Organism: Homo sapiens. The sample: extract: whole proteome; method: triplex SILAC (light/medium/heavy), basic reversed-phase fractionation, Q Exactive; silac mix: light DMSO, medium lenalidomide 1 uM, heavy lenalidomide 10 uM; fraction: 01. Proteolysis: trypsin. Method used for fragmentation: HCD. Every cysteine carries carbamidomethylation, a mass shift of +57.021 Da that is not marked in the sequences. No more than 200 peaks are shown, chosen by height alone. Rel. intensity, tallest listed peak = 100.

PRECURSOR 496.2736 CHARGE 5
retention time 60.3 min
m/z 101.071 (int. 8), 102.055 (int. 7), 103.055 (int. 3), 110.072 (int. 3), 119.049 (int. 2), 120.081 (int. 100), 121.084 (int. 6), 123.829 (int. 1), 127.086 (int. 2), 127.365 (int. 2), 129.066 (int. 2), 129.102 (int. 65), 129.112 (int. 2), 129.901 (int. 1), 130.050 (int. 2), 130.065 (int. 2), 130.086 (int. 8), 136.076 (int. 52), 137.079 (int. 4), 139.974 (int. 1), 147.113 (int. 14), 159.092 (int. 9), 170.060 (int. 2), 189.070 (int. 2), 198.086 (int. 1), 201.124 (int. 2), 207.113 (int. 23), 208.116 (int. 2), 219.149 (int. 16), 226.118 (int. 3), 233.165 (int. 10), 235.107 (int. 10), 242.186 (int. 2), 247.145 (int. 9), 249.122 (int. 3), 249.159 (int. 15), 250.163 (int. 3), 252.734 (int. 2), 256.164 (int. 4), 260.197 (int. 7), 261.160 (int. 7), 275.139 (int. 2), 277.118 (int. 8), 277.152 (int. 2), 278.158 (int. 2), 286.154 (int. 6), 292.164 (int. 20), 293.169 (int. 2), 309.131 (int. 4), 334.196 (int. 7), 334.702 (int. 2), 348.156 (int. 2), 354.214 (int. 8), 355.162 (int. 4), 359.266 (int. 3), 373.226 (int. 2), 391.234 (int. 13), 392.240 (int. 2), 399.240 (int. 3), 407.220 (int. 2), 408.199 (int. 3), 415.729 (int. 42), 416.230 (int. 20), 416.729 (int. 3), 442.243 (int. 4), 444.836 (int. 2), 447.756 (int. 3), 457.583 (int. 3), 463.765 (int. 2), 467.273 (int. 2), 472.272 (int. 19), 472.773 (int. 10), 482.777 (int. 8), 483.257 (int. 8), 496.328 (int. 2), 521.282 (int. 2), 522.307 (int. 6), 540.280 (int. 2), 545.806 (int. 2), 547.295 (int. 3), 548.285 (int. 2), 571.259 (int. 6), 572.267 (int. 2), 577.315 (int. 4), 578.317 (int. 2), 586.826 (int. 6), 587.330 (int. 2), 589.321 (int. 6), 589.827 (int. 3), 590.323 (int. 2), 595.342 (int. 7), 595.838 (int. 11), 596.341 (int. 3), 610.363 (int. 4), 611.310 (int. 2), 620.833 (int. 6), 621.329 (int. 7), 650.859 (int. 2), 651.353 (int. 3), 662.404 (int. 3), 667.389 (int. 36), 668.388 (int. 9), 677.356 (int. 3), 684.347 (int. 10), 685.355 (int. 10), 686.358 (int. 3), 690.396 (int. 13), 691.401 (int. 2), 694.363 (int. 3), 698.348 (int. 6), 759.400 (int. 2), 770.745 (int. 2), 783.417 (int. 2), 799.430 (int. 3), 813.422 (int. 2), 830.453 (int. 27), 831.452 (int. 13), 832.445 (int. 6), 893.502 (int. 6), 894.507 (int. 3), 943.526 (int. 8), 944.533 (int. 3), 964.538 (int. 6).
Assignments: 147.113 [y1+], 260.197 [y2+], 359.266 [y3+], 610.363 [y5+], 667.389 [y6+], 334.196 [y6++], 830.453 [y7+], 415.729 [y7++], 943.526 [y8+], 472.272 [y8++], 545.806 [y9++], 589.321 [y10++], 292.164 [b2+], 391.234 [b3+], 577.315 [b4+], 690.396 [b5+], 522.307 [b9++], 586.826 [b10++], 650.859 [b11++], 694.363 [b12++], 129.102 [y1-H2O+], 130.086 [y1-NH3+], 242.186 [y2-H2O+], 813.422 [y7-NH3+], 407.220 [y7-NH3++], 463.765 [y8-NH3++], 275.139 [b2-NH3+], 373.226 [b3-H2O+], 759.400 [b13-NH3++], 662.404 [a5+], 129.066 [int(GA)], 207.113 [int(SF-CO)], 226.118 [int(PGA)], 233.165 [int(FL-CO)], 235.107 [int(SF)], 261.160 [int(FL)], 286.154 [int(VW)], 309.131 [int(GNH)], 354.214 [int(KPGA)], 355.162 [int(PGAE)], 399.240 [int(VWI)], 408.199 [int(GNHV)], 101.071 [immonium Q], 102.055 [immonium E], 110.072 [immonium H], 120.081 [immonium F], 136.076 [immonium Y], 159.092 [immonium W], 121.084 [immonium F 13C], 137.079 [immonium Y 13C], 208.116 [int(SF-CO) 13C], 293.169 [b2+ 13C], 392.240 [b3+ 13C], 416.230 [y7++ 13C], 416.729 [y7++ 13C2], 472.773 [y8++ 13C], 578.317 [b4+ 13C], 587.330 [b10++ 13C], 589.827 [y10++ 13C], 590.323 [y10++ 13C2], 668.388 [y6+ 13C], 691.401 [b5+ 13C], 831.452 [y7+ 13C], 944.533 [y8+ 13C]
Sequence: YKVWIKPGAEQSFLYGNHVLK
Chance of being right: 99%
Share of listed intensity explained: 74% | Source protein: 60S ribosome subunit biogenesis protein NIP7 homolog (NIP7, Q9Y221) | Position in protein: 95-115 | Taxon: Homo sapiens | Observed mass: 2476.332 Da